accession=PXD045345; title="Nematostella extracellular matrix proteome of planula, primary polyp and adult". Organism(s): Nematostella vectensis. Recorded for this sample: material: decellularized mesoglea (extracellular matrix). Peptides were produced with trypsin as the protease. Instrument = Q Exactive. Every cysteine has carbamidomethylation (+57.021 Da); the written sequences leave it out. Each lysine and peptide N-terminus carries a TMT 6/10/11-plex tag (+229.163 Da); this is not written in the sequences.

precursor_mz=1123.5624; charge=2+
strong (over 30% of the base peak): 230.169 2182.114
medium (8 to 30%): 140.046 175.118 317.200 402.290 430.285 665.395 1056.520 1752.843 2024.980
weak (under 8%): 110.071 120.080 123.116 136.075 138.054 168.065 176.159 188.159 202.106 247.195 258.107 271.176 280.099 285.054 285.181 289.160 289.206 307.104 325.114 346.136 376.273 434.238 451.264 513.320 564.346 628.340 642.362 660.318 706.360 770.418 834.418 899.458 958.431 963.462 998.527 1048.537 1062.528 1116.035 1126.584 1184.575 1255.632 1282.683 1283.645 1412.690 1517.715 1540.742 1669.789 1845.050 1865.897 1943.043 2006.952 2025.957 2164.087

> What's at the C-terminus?
Arginine (R)

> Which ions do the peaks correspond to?
120.080,imm. F
136.075,imm. Y
175.118,y1+
230.169,intact tag
271.176,y2-NH3+
289.206,a1+
317.200,b1+
402.290,a2+
430.285,b2+
434.238,y3-NH3+
451.264,y3+
513.320,b3-CH4SO+
564.346,y4+
642.362,b4-CH4SO+
665.395,y5+
706.360,b4+
770.418,b5-CH4SO+
834.418,b5+
899.458,b6-CH4SO+
963.462,b6+
998.527,b7-CH4SO+
1056.520,y8+
1062.528,b7+
1126.584,b8-CH4SO+
1184.575,y9+
1255.632,b9-CH4SO+
1283.645,y10+
1412.690,y11+
1517.715,b11-CH4SO+
1540.742,y12+
1669.789,y13+
1752.843,y14-CH4SO+

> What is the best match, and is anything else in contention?
SLM[Oxidation]EQEVQEFDTIYLR (firm, 99%)

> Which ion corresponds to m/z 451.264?
The peak at m/z 451.264 belongs to y3+, i.e. the last 3 residues (YLR), charge 1+.

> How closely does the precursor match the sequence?
A theoretical m/z of 1123.5642 puts the error at -1.6 ppm.

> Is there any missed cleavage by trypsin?
No site was missed.

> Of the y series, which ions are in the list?
y1, y3, y4, y5, y8, y9, y10, y11, y12 and y13.